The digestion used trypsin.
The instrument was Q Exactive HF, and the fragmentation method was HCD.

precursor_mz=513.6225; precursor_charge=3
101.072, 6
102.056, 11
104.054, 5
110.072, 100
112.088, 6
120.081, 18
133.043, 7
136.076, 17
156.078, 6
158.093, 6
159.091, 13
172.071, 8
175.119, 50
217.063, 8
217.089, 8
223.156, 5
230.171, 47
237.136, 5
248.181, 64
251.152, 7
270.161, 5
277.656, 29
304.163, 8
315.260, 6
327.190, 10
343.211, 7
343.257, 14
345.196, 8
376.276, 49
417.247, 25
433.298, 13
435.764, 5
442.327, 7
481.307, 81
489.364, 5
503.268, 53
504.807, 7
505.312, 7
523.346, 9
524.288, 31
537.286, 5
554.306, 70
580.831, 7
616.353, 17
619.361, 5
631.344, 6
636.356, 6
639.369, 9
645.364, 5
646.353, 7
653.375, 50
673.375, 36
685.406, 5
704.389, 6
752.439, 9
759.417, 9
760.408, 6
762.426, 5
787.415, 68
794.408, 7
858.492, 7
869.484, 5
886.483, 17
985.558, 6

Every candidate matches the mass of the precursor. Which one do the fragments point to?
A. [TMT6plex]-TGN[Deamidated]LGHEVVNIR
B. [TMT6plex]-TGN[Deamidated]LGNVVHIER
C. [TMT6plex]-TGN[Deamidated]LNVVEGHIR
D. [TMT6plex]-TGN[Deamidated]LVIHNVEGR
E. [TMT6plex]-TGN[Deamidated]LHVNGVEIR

B.

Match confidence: near certain
Labelled peaks:
102.056 → imm. E
110.072 → imm. H
112.088 → imm. R-NH3
158.093 → y_1-NH3
172.071 → int. GN
175.119 → y_1
223.156 → int. HI-CO
230.171 → tag ion
237.136 → int. VH
251.152 → int. HI
277.656 → y_4^2
304.163 → y_2
327.190 → y_5^2
417.247 → y_3
503.268 → b_3
554.306 → y_4
616.353 → b_4
653.375 → y_5
673.375 → b_5
752.439 → y_6
759.417 → a_6
787.415 → b_6
858.492 → a_7
886.483 → b_7
985.558 → b_8